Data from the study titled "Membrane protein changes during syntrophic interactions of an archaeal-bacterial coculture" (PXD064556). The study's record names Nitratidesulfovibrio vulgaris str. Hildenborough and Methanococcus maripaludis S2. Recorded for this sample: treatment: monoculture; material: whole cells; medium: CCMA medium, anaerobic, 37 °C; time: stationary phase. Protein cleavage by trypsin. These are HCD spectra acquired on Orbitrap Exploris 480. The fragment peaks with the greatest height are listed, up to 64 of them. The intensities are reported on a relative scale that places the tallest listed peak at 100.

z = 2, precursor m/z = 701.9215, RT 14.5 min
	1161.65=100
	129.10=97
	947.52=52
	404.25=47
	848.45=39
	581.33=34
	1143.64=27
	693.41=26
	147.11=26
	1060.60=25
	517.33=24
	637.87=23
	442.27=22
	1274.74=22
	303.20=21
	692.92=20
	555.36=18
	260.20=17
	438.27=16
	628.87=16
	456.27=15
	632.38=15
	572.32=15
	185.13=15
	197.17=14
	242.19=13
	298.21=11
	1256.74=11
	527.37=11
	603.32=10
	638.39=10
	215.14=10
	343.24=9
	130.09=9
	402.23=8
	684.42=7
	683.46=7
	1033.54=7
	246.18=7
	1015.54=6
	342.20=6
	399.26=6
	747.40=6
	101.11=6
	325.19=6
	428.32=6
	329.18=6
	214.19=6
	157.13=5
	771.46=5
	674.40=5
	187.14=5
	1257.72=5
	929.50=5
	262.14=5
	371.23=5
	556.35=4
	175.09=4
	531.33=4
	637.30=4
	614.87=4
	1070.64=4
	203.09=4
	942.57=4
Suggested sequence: KITIVTDRSELK
Confidence: very strong
Chemical formula: C61H111N17O20; Precursor mass error: +6.6 ppm; Share of listed intensity explained: 58%; Protein: Thioredoxin reductase (trxB, Q6LYN1); Protein positions: 165-176; Species: Methanococcus maripaludis; Neutral mass: 1401.828 Da
Matched peaks: a1 (101.11); y1-H2O (129.10); y1-NH3 (130.09); y1 (147.11); int IT-CO (187.14); a2 (214.19); int IT (215.14); b2 (242.19); y2 (260.20); y3-H2O (371.23); b10^2 (572.32); y10^2 (581.33); b11^2 (628.87); y5 (632.38); y11^2 (637.87); y6 (747.40); b7 (771.46); y7 (848.45); y8-H2O (929.50); y8 (947.52); y9 (1060.60); b10 (1143.64); y10 (1161.65); y11 (1274.74)